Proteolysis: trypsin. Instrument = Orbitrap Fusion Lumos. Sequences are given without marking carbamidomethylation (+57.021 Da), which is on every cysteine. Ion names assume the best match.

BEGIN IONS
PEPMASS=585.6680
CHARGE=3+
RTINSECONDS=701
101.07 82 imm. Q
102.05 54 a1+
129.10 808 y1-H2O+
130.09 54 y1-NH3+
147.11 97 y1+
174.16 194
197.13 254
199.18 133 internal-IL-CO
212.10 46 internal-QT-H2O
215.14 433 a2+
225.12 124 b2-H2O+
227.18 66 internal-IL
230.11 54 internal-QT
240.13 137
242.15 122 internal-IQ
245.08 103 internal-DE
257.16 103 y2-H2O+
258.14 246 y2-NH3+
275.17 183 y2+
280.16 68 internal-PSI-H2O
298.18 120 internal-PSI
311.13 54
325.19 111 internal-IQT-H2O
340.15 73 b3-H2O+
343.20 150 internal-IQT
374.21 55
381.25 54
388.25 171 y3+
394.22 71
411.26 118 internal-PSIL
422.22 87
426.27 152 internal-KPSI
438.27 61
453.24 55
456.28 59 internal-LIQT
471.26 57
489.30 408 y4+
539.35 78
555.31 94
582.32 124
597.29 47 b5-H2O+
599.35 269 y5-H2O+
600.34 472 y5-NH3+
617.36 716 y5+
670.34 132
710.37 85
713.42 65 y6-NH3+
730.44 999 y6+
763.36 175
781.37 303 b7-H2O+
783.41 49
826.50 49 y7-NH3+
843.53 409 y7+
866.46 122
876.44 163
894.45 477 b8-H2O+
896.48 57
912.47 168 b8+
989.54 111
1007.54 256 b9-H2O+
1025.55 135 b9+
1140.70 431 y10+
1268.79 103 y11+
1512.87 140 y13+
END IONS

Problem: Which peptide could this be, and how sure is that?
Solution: {"ELDEKPSILIQTLQK": "secure, 99%"}

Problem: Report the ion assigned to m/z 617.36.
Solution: Peak m/z 617.36 -> y5+: the last 5 residues (QTLQK), charge 1+.